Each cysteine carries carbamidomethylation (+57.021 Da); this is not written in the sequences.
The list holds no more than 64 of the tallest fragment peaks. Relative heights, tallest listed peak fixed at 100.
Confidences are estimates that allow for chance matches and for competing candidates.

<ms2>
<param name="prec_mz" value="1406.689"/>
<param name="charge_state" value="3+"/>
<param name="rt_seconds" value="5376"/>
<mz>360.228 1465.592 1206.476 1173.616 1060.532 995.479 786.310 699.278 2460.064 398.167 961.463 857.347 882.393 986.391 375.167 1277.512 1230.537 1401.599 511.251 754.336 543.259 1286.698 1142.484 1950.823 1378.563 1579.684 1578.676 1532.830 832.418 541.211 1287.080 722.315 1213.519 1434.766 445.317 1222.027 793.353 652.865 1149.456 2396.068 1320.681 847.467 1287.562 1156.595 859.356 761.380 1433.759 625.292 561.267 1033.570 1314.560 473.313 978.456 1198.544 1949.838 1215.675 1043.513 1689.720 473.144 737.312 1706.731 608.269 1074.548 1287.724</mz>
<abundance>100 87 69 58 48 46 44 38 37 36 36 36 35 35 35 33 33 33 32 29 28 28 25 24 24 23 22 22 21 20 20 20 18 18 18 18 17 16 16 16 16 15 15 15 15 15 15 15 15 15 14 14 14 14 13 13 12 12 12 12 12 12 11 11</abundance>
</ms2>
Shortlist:
* IVFIPNYSVSLAEVIIPANDINEQISTAGYEASGTSCM[Oxidation]K 99%
Modifications: oxidation on M38; Chemical formula: C185H293N45O63S2; Calculated monoisotopic mass: 4217.0548 Da; Share of listed intensity explained: 67%; Backbone bonds with an ion: 20 of 38; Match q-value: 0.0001
Assignments: b3 360.228, y14 1465.592, y11 1206.476, y7 786.310, y6 699.278, y23 2460.064, internal PAND 398.167, y8 857.347, y9 986.391, internal PNY 375.167, y12 1277.512, y23++ 1230.537, y14-CH4SO 1401.599, internal PANDI 511.251, y11-CH4SO 1142.484, y13 1378.563, y15 iso1 1579.684, y15 1578.676, b14 1532.830, y4 541.211, y24++ 1287.080, y7-CH4SO 722.315, y12-CH4SO 1213.519, b13 iso1 1434.766, a4 445.317, y23-NH3++ 1222.027, y8-CH4SO 793.353, y10 1149.456, y23-CH4SO 2396.068, b7 847.467, b13 1433.759, internal PANDIN 625.292, internal PNYSV 561.267, b9 1033.570, y13-CH4SO 1314.560, b4 473.313, y23-CH4SO++ 1198.544, b11-H2O 1215.675, y16-NH3 1689.720, y16 1706.731

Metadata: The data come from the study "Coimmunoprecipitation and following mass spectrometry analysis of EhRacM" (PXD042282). Sample organism: Entamoeba histolytica HM-1:IMSS. Conditions of this sample: strain: HM-1:IMSS; material: trophozoites; genotype: empty vector (pEhEx-HA mock); treatment: DSP crosslinking; medium: BIS medium; extract: anti-HA co-immunoprecipitation eluate. The protease here was trypsin. The instrument in this experiment was Orbitrap Fusion Lumos.